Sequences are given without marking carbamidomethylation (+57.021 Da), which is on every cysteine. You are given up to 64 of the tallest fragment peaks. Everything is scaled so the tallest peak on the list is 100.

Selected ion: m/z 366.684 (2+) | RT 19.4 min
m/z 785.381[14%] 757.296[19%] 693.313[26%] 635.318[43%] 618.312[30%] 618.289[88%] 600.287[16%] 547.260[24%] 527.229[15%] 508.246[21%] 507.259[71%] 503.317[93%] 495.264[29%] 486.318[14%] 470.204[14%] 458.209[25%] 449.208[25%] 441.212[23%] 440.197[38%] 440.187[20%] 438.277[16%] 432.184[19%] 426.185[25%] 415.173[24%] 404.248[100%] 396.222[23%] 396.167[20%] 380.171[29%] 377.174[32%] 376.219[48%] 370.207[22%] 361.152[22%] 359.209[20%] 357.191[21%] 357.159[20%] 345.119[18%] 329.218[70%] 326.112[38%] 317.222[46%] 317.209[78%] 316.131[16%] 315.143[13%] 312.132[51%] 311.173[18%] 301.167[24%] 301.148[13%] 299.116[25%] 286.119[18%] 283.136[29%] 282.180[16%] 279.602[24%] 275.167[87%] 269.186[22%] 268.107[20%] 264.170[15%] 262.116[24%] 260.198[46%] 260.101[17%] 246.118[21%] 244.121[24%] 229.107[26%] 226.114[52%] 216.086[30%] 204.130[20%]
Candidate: PQMTAGK (fairly confident)
Modified residues: none
Elemental formula: C30H53N9O10S
Monoisotopic mass: 731.3636 Da
Matched intensity: 26%
Source protein: Long-chain specific acyl-CoA dehydrogenase, mitochondrial (Acadl, P51174)
Organism: Mus musculus
Precursor neutral mass: 731.353 Da
Cleavage: one end was not made by the enzyme
Residues whose order the peaks leave open: G6-K7
Annotation: 204.130 y2, 226.114 b2, 275.167 y3, 357.159 b3, 361.152 int QMT, 376.219 y4, 440.197 b4-H2O, 458.209 b4, 507.259 y5, 618.289 y6-NH3, 635.318 y6

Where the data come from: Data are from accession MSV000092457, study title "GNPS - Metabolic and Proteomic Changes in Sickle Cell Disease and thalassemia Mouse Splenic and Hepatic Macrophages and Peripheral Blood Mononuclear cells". Species: Mus musculus. Experimental condition: material: spleen macrophages; health: beta-thalassemia; genotype: Hbbth3/+ (heterozygous beta1/beta2 globin deletion). Enzyme used for proteolysis: trypsin. What were the spectra measured on? timsTOF Pro 2.